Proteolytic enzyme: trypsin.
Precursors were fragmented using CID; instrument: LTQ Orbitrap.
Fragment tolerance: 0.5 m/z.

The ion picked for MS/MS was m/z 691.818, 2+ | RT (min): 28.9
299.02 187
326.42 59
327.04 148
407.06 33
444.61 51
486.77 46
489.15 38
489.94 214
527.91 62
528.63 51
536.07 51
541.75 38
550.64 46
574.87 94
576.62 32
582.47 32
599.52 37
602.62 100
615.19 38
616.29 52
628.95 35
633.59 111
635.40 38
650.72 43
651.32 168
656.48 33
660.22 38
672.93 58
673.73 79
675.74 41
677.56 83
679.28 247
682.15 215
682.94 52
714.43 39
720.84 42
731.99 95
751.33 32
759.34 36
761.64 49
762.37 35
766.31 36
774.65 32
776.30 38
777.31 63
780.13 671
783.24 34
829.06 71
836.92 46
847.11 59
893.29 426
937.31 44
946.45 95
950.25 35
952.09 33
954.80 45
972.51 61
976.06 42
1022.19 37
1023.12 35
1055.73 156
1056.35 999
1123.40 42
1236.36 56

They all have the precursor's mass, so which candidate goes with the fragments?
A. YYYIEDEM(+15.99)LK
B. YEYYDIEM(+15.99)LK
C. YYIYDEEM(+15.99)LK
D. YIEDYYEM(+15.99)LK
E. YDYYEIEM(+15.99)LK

The answer is A. Matched b and y ions per candidate: 15 for A, 6 for B, 10 for C, 7 for D and 6 for E.

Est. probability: 99%
Assigned peaks:
1056.35	y(8)
780.13	y(6)
893.29	y(7)
489.94	b(3)
299.02	a(2)
651.32	y(5)
327.04	b(2)
731.99	b(5)
829.06	b(6)-H2O
847.11	b(6)
1236.36	b(9)
536.07	y(4)
1123.40	b(8)
407.06	y(3)